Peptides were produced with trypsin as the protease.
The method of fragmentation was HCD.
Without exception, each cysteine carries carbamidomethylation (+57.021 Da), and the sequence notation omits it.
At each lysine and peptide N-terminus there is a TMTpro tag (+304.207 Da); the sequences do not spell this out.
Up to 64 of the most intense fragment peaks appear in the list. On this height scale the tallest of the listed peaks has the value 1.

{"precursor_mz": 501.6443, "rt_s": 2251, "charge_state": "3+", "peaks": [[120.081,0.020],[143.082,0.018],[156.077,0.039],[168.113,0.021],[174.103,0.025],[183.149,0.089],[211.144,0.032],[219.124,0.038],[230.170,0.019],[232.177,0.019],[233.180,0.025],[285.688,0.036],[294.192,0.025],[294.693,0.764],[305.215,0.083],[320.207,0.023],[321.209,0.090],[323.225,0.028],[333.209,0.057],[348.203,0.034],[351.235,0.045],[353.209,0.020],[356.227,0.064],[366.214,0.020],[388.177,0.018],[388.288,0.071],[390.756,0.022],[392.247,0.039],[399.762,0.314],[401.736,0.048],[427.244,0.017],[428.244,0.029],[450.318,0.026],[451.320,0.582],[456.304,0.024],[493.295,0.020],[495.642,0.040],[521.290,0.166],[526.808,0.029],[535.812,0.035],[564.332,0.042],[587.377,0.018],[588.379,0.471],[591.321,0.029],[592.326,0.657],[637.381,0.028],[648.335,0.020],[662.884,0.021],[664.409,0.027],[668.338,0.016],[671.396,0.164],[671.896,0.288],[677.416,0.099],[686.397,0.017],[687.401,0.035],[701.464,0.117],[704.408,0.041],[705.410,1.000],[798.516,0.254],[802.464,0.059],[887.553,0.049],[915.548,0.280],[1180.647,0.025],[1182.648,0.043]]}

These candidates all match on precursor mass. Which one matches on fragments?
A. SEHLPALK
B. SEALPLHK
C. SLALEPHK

The peptide is SEALPLHK (B).

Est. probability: 99%
Fragment matches: 183.149 int LP-CO | 211.144 int LP | 294.693 y_2^2+ | 305.215 whole tag | 348.203 int PLH | 351.235 y_3^2+ | 392.247 b_1 | 399.762 y_4^2+ | 451.320 y_1 | 456.304 y_5^2+ | 493.295 a_2 | 495.642 p-H2O^3+ | 521.290 b_2 | 526.808 b_7^2+ | 564.332 a_3 | 588.379 y_2 | 592.326 b_3 | 677.416 a_4 | 687.401 b_4-H2O | 701.464 y_3 | 705.410 b_4 | 798.516 y_4 | 802.464 b_5 | 887.553 a_6 | 915.548 b_6